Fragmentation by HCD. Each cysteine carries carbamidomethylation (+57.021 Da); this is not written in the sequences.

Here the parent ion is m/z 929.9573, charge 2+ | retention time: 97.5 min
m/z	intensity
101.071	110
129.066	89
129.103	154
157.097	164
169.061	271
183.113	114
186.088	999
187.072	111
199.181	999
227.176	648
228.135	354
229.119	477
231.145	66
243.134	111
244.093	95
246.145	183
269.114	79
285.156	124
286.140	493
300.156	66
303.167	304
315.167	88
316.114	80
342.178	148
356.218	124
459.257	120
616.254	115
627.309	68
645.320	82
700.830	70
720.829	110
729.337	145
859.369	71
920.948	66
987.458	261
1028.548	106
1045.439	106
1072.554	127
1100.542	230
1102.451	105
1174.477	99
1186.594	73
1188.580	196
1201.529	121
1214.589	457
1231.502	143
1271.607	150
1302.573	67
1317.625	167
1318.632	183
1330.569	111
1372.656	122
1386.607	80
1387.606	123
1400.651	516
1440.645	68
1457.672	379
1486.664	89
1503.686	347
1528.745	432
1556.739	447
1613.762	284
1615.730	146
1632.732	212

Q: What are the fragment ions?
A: {"246.15": "y2", "303.17": "y3", "459.26": "y5", "645.32": "y7", "1028.55": "y10", "1188.58": "y11", "1317.63": "y12", "1503.69": "y14", "1632.73": "y15", "227.18": "b2", "356.22": "b3", "987.46": "b8", "1100.54": "b9", "1214.59": "b10", "1271.61": "b11", "1400.65": "b12", "700.83": "b12++", "1457.67": "b13", "729.34": "b13++", "1556.74": "b14", "1613.76": "b15", "228.14": "y2-H2O", "229.12": "y2-NH3", "285.16": "y3-H2O", "286.14": "y3-NH3", "627.31": "y7-H2O", "1486.66": "y14-NH3", "1440.65": "b13-NH3", "720.83": "b13-NH3++", "199.18": "a2", "1072.55": "a9", "1186.59": "a10", "1372.66": "a12", "1528.75": "a14", "920.95": "p-H2O++", "129.10": "internal-GV-CO", "157.10": "internal-GV", "169.06": "internal-EG-H2O", "186.09": "internal-GQ", "187.07": "internal-EG", "243.13": "internal-LE", "244.09": "internal-GEG", "300.16": "internal-LEG", "316.11": "internal-EGE", "342.18": "internal-GVGQ", "101.07": "imm Q", "1318.63": "y12 iso1"}

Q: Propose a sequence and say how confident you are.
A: LLEGEECRLNGEGVGQV
How sure: 0.99

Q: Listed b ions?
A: b2, b3, b8, b9, b10, b11, b12, b13, b14 and b15.

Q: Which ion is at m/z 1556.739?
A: The peak at m/z 1556.739 is the ion b14, which here means the first 14 residues (LLEGEECRLNGEGV), charge 1+.

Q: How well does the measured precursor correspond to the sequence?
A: A theoretical m/z of 929.9518 puts the error at +5.9 ppm.